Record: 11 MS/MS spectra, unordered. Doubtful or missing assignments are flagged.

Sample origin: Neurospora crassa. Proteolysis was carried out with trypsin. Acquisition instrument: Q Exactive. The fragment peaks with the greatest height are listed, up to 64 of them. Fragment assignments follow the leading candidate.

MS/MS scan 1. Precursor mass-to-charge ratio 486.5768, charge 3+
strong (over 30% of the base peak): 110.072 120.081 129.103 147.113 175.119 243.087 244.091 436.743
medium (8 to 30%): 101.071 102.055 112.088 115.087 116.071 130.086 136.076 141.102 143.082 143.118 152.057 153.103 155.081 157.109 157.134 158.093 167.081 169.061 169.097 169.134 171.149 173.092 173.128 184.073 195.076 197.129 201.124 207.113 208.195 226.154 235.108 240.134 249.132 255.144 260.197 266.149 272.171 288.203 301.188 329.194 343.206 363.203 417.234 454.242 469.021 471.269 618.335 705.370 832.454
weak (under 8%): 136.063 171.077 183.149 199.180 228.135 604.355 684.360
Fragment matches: 175.119 is y1 +R, 272.171 is y2 +P, 343.206 is y3 +A, 471.269 is y4 +Q, 618.335 is y5 +F, 705.370 is y6 +S, 157.109 is y1-H2O, 158.093 is y1-NH3, 255.144 is y2-NH3, 454.242 is y4-NH3, 143.082 is b3-H2O++, 228.135 is b5-H2O++, 101.071 is Imm-Q, 112.088 is Imm-R-NH3, 120.081 is Imm-F
Assignment: KSSAVS[Phospho]ISFQAPR
Match confidence: about even, 50%
Other candidates: KSS[Phospho]AVSISFQAPR - less likely, 25%; KS[Phospho]SAVSISFQAPR - less likely, 20%
Positional isomers that this scan does not fully resolve.

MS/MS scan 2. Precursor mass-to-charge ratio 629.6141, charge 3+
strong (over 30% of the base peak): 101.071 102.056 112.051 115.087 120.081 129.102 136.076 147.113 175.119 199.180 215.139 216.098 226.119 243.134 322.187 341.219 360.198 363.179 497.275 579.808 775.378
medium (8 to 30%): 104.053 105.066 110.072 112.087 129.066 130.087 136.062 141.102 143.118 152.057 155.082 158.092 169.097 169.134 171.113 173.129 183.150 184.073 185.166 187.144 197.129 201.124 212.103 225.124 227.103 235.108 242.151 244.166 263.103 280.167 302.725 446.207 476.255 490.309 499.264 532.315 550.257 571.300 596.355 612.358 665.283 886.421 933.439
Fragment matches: 147.113 is y1 +K, 244.166 is y2 +P, 341.219 is y3 +P, 171.113 is y3++, 216.098 is b2 +SQ, 129.102 is y1-H2O, 130.087 is y1-NH3, 101.071 is Imm-Q, 102.056 is Imm-E, 120.081 is Imm-F
Assignment: SQFDFEPQGLES[Phospho]TPPK
Match confidence: more likely than not, 70%
Other candidates: SQFDFEPQGLEST[Phospho]PPK - less likely, 20%
Positional isomers that this scan does not fully resolve.

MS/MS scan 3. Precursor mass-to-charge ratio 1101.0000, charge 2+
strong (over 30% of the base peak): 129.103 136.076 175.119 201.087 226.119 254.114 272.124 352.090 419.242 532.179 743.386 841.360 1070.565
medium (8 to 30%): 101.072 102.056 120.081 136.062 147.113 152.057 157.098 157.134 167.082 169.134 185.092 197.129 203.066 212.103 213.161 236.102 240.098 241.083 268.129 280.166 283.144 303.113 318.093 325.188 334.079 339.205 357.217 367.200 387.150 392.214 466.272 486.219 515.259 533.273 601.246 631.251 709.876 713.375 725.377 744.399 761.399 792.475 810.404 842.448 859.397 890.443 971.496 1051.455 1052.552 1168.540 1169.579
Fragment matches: 175.119 is y1 +R, 419.242 is y3 +PF, 841.360 is y7, 1168.540 is y10 +VEV, 201.087 is b2 +EA, 272.124 is b3 +A, 743.386 is y7-H3PO4, 842.448 is y8-H3PO4, 971.496 is y9-H3PO4, 1051.455 is y9-H2O, 1070.565 is y10-H3PO4, 254.114 is b3-H2O, 367.200 is b4-H2O, 102.056 is a1, 157.098 is PS-CO internal, 167.082 is PS-H2O internal, 169.134 is VP-CO internal, 185.092 is PS internal, 197.129 is VP internal, 334.079 is PSS[Phospho]-H2O internal, 352.090 is PSS[Phospho] internal, 120.081 is Imm-F
Assignment: EAAIPSS[Phospho]PTVVEVPASS[Phospho]PFR
Match confidence: about even, 40%
Other candidates: EAAIPS[Phospho]SPTVVEVPASS[Phospho]PFR - about even, 40%
Positional isomers that this scan does not fully resolve.

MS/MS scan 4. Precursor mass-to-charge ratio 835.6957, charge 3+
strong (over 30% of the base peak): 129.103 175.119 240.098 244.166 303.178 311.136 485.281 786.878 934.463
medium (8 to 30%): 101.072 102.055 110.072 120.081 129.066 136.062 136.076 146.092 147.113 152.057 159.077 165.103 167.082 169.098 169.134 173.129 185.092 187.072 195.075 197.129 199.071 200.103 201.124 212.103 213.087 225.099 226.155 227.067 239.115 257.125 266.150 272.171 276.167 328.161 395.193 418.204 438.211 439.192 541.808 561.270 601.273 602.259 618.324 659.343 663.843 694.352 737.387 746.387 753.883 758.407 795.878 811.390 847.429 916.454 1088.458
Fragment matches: 175.119 is y1 +R, 303.178 is y2 +Q, 418.204 is y3 +D, 266.150 is y4++ +I, 618.324 is y5 +S, 746.387 is y6 +Q, 847.429 is y7 +T, 934.463 is y8 +S, 257.125 is b2 +QQ, 328.161 is b3 +A, 916.454 is y8-H2O, 239.115 is b2-H2O, 240.098 is b2-NH3, 311.136 is b3-NH3, 438.211 is b4-H2O, 439.192 is b4-NH3, 601.273 is b5-H2O, 602.259 is b5-NH3, 101.072 is a1, 136.076 is Imm-Y
Assignment: QQAQYPS[Phospho]PDIS[Phospho]PVSTQSIDQR
Match confidence: highly likely, 95%
Elemental formula: C99H159N29O43P2
Bond coverage: 10 of 20
Order taken from the database: Q4-V13

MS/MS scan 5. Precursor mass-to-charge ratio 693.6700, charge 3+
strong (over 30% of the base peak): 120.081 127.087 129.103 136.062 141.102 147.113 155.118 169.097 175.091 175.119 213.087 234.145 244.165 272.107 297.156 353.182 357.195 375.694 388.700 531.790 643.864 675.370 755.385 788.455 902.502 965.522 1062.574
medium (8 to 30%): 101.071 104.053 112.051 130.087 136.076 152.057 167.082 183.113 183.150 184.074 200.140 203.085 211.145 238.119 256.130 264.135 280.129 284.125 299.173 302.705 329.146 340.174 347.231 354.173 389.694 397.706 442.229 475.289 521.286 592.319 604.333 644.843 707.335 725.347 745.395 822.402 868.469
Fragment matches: 175.119 is y1 +R, 521.286 is y4 +QFA, 592.319 is y5 +A, 755.385 is y6 +Y, 868.469 is y7 +I, 965.522 is y8 +P, 1062.574 is y9 +P, 531.790 is y9++, 169.097 is b2 +AP, 256.130 is b3 +S, 238.119 is b3-H2O, 725.347 is b8-H3PO4, 822.402 is b9-H3PO4, 141.102 is a2, 101.071 is Imm-Q, 120.081 is Imm-F, 136.076 is Imm-Y
Assignment: APSAIDTS[Phospho]PPPPIYAQFAR
Match confidence: more likely than not, 75%
Other candidates: APSAIDT[Phospho]SPPPPIYAQFAR - less likely, 20%
Positional isomers that this scan does not fully resolve.

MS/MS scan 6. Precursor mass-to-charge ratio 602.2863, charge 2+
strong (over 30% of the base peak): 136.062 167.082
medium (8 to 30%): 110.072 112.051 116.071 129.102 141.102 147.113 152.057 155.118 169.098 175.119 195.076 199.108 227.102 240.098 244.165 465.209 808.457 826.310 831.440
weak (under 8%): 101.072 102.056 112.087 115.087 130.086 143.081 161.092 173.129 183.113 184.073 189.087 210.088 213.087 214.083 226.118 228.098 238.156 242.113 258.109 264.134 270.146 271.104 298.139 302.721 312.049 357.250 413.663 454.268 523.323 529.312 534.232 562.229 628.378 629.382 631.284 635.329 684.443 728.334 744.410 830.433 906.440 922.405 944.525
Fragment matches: 147.113 is y1 +K, 357.250 is y3 +PI, 906.440 is y8, 169.098 is b2 +AP, 298.139 is b3 +E, 129.102 is y1-H2O, 130.086 is y1-NH3, 523.323 is y5-H3PO4, 808.457 is y8-H3PO4, 141.102 is a2, 270.146 is a3, 102.056 is Imm-E
Assignment: APEPTSPS[Phospho]PIK
Match confidence: about even, 40%
Other candidates: APEPTS[Phospho]PSPIK - less likely, 30%; APEPT[Phospho]SPSPIK - less likely, 20%
Positional isomers that this scan does not fully resolve.

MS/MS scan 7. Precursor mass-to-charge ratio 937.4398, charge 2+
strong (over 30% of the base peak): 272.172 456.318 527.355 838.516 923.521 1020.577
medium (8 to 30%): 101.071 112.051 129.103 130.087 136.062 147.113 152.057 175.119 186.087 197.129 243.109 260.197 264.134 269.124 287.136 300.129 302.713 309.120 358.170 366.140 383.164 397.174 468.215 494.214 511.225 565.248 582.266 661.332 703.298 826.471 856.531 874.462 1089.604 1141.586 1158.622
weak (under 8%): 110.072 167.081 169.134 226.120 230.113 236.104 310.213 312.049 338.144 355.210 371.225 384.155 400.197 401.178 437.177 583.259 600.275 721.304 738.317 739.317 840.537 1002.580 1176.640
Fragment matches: 147.113 is y1 +K, 260.197 is y2 +I, 456.318 is y4 +PV, 527.355 is y5 +A, 826.471 is y8 +PSD, 923.521 is y9 +P, 1020.577 is y10 +P, 243.109 is b3 +GGQ, 300.129 is b4 +G, 401.178 is b5 +T, 600.275 is b7 +QA, 129.103 is y1-H2O, 130.087 is y1-NH3, 1089.604 is y11-H3PO4, 383.164 is b5-H2O, 384.155 is b5-NH3, 511.225 is b6-H2O, 582.266 is b7-H2O, 269.124 is QGT-H2O internal, 287.136 is QGT internal, 310.213 is PVI internal, 358.170 is GTQA internal, 397.174 is PPSD internal, 101.071 is Imm-Q
Assignment: GGQGTQASS[Phospho]PPPSDAPVIK
Match confidence: highly likely, 85%
Other candidates: GGQGTQAS[Phospho]SPPPSDAPVIK - less likely, 15%
Positional isomers that this scan does not fully resolve.
Elemental formula: C76H125N22O31P
Bond coverage: 11 of 18
Order taken from the database: G1-Q3, Q6-A7, S8-S9, P12-D14, P16-V17

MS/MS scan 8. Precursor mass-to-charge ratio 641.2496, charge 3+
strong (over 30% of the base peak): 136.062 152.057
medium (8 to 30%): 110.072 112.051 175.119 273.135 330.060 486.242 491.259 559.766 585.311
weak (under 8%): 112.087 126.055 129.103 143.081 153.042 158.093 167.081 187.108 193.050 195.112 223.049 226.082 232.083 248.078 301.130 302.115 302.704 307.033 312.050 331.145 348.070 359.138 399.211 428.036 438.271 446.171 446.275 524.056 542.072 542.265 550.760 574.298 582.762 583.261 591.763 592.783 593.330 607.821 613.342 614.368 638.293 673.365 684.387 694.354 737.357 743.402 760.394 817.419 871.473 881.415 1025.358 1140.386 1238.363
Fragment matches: 175.119 is y1 +R, 399.211 is y3 +SH, 486.242 is y4 +S, 585.311 is y5 +V, 684.387 is y6 +V, 226.082 is b2 +[Gln->pyro-Glu]-QN, 1238.363 is b10, 158.093 is y1-NH3, 1025.358 is b9-H3PO4, 1140.386 is b10-H3PO4, 110.072 is Imm-H, 112.087 is Imm-R-NH3
Assignment: [Gln->pyro-Glu]-QNDNRS[Phospho]DDDDVVSSHR
Match confidence: highly likely, 90%
Elemental formula: C70H109N26O36P
Bond coverage: 6 of 15
Order taken from the database: Q1-N2, D3-D10, S14-H15

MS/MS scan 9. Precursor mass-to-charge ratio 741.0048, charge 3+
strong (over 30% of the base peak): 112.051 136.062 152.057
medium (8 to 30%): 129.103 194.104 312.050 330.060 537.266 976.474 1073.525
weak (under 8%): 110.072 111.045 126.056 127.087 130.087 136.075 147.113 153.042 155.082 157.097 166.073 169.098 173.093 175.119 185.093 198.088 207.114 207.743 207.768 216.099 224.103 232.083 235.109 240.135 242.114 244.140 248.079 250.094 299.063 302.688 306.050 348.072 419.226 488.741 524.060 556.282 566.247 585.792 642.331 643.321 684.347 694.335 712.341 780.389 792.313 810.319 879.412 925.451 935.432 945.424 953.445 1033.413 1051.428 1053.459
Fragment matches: 147.113 is y1 +K, 419.226 is y4 +ASN, 879.412 is y10, 976.474 is y11 +P, 488.741 is y11++, 1073.525 is y12 +P, 537.266 is y12++, 585.792 is y13++ +P, 244.140 is b2 +SR, 810.319 is b8, 1051.428 is b11 +PSG, 129.103 is y1-H2O, 130.087 is y1-NH3, 712.341 is b8-H3PO4, 792.313 is b8-H2O, 953.445 is b11-H3PO4, 1033.413 is b11-H2O
Assignment: SRPGSS[Phospho]SAPSGPPPSSGASAASNK
Match confidence: less likely, 30%
Other candidates: SRPGS[Phospho]SSAPSGPPPSSGASAASNK - less likely, 25%; SRPGSSS[Phospho]APSGPPPSSGASAASNK - less likely, 25%; S[Phospho]RPGSSSAPSGPPPSSGASAASNK - less likely, 5%
Positional isomers that this scan does not fully resolve.

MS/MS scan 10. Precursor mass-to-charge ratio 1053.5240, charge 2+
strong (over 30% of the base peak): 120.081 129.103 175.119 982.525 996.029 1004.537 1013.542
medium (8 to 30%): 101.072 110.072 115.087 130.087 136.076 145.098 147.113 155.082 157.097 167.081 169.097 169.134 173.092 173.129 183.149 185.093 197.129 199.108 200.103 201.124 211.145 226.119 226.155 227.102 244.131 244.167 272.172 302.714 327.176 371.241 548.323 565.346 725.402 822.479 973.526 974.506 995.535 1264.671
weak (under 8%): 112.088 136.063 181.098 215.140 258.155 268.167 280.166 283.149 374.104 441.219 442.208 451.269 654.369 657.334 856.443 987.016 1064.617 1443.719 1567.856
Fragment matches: 175.119 is y1 +R, 371.241 is y3 +PV, 565.346 is y5 +PP, 822.479 is y8 +GSL, 1064.617 is y10 +LE, 1264.671 is y12 +AE, 1567.856 is y15 +GFV, 258.155 is b2 +RT, 451.269 is y4-NH3, 548.323 is y5-NH3, 327.176 is b3-H3PO4, 441.219 is b4-H3PO4, 1443.719 is b14-H3PO4, 1004.537 is p-H3PO4++, 112.088 is Imm-R-NH3, 120.081 is Imm-F
Assignment: RTS[Phospho]NGFVAELEGSLPPPVR
Match confidence: highly likely, 90%
Other candidates: RT[Phospho]SNGFVAELEGSLPPPVR - less likely, 10%
Positional isomers that this scan does not fully resolve.
Elemental formula: C89H145N26O31P
Bond coverage: 8 of 18
Order taken from the database: R1-T2, S3-N4, G5-V7, A8-E9, L10-E11, G12-L14, P17-V18

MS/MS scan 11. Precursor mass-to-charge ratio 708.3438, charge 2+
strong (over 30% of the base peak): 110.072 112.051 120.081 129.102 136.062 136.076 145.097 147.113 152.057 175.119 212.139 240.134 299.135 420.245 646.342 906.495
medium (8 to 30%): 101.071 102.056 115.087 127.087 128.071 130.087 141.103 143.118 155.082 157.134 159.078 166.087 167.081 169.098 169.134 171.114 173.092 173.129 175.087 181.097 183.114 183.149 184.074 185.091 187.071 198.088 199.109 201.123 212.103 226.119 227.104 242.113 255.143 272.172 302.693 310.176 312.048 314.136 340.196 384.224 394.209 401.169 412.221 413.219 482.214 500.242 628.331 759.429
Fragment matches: 147.113 is y1 +K, 420.245 is y4 +SSV, 646.342 is y6 +PE, 759.429 is y7 +L, 906.495 is y8 +F, 173.092 is b2 +TA, 129.102 is y1-H2O, 130.087 is y1-NH3, 628.331 is y6-H2O, 155.082 is b2-H2O, 242.113 is b3-H3PO4, 299.135 is b4-H3PO4, 412.221 is b5-H3PO4, 145.097 is a2, 314.136 is PES internal, 401.169 is PESS internal, 102.056 is Imm-E, 120.081 is Imm-F
Assignment: TAS[Phospho]GIFLPESSVK
Match confidence: highly likely, 95%
Elemental formula: C60H99N14O23P
Bond coverage: 6 of 12
Order taken from the database: T1-A2, S3-I5, P8-E9, S10-V12